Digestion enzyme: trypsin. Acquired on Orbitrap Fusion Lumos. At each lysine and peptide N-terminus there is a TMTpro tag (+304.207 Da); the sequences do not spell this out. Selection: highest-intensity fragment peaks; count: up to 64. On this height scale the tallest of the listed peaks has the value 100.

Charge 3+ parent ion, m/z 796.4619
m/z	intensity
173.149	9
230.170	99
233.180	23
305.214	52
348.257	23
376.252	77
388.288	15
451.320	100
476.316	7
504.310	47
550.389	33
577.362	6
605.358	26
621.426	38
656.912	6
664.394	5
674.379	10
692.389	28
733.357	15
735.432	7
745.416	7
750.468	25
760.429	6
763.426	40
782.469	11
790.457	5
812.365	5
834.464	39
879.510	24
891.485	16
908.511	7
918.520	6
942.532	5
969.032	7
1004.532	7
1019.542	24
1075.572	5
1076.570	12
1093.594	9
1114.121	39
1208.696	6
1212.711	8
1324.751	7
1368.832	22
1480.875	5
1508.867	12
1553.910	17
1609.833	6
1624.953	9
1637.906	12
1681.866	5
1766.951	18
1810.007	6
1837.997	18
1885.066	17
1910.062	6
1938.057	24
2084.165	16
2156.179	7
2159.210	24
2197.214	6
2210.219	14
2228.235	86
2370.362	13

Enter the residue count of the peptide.
Number of residues: 15.

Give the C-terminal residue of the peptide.
Residue: lysine (K).

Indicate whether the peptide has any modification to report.
No reportable modification.

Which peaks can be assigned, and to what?
* 451.320 = y(1)
* 550.389 = y(2)
* 621.426 = y(3)
* 750.468 = y(4)
* 879.510 = y(5)
* 1368.832 = y(7)
* 1553.910 = y(9)
* 1624.953 = y(10)
* 942.532 = y(13)²⁺
* 376.252 = b(1)
* 504.310 = b(2)
* 605.358 = b(3)
* 692.389 = b(4)
* 763.426 = b(5)
* 834.464 = b(6)
* 891.485 = b(7)
* 1019.542 = b(8)
* 1076.570 = b(9)
* 1508.867 = b(10)
* 1637.906 = b(11)
* 1766.951 = b(12)
* 1837.997 = b(13)
* 969.032 = b(14)²⁺
* 674.379 = b(4)-H2O
* 745.416 = b(5)-H2O
* 348.257 = a(1)
* 476.316 = a(2)
* 577.362 = a(3)
* 664.394 = a(4)
* 735.432 = a(5)
* 1480.875 = a(10)
* 790.457 = p-H2O³⁺
* 305.214 = tag ion

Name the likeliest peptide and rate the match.
AQTSAAGQGKEEAVK
Posterior probability: 99%
Alternatives: none close

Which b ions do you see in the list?
b1, b2, b3, b4, b5, b6, b7, b8, b9, b10, b11, b12, b13 and b14.

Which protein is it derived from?
Myosin-14 (Myh14, Q6URW6), residues 1652 to 1666.

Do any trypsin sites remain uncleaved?
1, on the C-terminal side of K10.